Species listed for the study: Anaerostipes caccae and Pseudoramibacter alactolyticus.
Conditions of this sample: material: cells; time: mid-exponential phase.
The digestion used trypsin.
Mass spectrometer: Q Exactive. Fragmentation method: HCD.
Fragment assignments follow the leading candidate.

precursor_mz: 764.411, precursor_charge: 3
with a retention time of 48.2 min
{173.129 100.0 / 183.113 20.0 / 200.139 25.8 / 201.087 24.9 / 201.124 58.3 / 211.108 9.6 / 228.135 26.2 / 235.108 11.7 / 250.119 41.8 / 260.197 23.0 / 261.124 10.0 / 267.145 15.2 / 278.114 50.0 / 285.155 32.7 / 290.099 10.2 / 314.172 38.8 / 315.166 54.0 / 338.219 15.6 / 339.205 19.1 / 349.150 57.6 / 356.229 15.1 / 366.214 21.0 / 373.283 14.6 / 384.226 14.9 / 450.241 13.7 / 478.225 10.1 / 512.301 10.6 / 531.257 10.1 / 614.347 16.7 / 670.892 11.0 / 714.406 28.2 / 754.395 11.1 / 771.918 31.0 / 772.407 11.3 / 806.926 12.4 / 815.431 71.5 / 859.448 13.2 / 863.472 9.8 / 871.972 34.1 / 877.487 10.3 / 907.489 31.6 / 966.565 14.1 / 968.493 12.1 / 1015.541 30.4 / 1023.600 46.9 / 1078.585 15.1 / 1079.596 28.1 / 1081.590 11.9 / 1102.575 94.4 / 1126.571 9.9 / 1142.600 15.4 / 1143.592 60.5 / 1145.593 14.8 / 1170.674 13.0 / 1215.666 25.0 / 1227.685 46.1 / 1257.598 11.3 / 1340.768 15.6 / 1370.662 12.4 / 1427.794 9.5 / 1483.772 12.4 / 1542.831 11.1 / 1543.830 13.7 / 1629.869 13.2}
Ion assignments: 260.197 = y2; 373.283 = y3; 966.565 = y9; 1023.600 = y10; 512.301 = y10^2; 1170.674 = y11; 1227.685 = y12; 614.347 = y12^2; 1340.768 = y13; 670.892 = y13^2; 1427.794 = y14; 714.406 = y14^2; 1542.831 = y15; 771.918 = y15^2; 1629.869 = y16; 815.431 = y16^2; 871.972 = y17^2; 907.489 = y18^2; 201.124 = b2; 315.166 = b3; 478.225 = b4; 806.926 = y16-NH3^2; 863.472 = y17-NH3^2; 183.113 = b2-H2O; 531.257 = b5-H2O; 173.129 = a2; 235.108 = int(YA); 250.119 = int(NY-CO); 278.114 = int(NY); 290.099 = int(SN[Deamidated]S); 349.150 = int(NYA); 1543.830 = y15 iso1
Proposed peptides:
1) TVNYALSN[Deamidated]SLGFGGHNATLLIK, firm, 99%
Formula: C103H163N27O32
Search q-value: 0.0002
Source protein: 3-oxoacyl-[acyl-carrier-protein] synthase 2 (fabF, B0MI42)
Position in protein: 389-410
Protein's organism: Anaerostipes caccae
Measured neutral mass: 2290.211 Da
Residues whose order the peaks leave open: T1-V2, G14-L19, I21-K22